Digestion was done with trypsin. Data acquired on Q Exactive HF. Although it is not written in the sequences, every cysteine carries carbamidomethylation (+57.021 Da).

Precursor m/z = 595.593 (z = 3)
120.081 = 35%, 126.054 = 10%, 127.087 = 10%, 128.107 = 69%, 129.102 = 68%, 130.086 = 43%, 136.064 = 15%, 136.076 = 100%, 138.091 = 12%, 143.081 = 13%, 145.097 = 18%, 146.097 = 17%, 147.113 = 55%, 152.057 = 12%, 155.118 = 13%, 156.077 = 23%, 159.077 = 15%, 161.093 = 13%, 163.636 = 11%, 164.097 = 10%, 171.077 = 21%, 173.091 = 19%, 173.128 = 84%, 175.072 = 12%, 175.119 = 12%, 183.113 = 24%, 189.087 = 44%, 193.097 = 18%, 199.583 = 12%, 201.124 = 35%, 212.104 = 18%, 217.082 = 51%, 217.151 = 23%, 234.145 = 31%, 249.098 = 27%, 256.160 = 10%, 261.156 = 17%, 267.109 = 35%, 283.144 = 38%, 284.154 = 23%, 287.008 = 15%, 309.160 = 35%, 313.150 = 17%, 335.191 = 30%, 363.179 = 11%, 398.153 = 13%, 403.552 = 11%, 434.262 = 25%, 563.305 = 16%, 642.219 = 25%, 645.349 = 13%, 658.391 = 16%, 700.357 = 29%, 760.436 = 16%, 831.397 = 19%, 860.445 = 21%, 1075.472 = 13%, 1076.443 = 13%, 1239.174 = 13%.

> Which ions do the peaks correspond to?
y1 (147.113); y2 (234.145); y3 (335.191); y4 (434.262); y5 (563.305); y6 (700.357); y7 (831.397); y9 (1075.472); b2 (201.124); y1-H2O (129.102); y1-NH3 (130.086); b2-H2O (183.113); a2 (173.128); imm. Y (136.076)

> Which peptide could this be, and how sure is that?
1) VTSSDGYDEMHEVTSK: confident

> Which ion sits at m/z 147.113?
At m/z 147.113: y1, corresponding to the last residue (K), charge 1+.